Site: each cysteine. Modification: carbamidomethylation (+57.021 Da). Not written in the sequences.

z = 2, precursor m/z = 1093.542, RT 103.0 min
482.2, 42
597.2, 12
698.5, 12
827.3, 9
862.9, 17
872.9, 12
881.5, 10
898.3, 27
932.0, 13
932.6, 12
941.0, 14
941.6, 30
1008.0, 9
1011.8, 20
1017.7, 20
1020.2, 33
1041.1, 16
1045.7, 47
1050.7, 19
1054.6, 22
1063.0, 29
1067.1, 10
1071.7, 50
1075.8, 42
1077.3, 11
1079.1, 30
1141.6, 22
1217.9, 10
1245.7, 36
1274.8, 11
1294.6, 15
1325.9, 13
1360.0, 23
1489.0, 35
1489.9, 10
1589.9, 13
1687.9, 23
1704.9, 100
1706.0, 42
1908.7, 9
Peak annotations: 482.2 -> y4, 597.2 -> y5 +D, 698.5 -> y6 +T, 827.3 -> y7 +E, 941.6 -> y8 +N, 1054.6 -> y9 +L, 1141.6 -> y10 +S, 1325.9 -> y12 +AL, 862.9 -> y16++, 898.3 -> y17++ +A, 1020.2 -> y19++ +PF, 932.6 -> b9, 1045.7 -> b10 +L, 1245.7 -> b12 +SL, 1360.0 -> b13 +N, 1489.0 -> b14 +E, 1589.9 -> b15 +T, 1704.9 -> b16 +D, 881.5 -> b17++ +G, 1687.9 -> b16-NH3, 1017.7 -> a10, 1489.9 -> b14 13C, 1706.0 -> b16 13C
Best hit: FPFAANGRALSLNETDGFMK
Posterior probability: 99%
Calculated monoisotopic mass: 2185.0626 Da
Cleavages seen: 13 of 19
From protein: Dihydrolipoyl dehydrogenase (pdhD, P21880)
Residues: 381-400
Neutral mass: 2185.069 Da

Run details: The sample derives from Bacillus subtilis subsp. subtilis str. 168. Proteins were subjected to digestion with trypsin. The data were collected using CID fragmentation. Expect fragment mass errors of up to 0.5 m/z.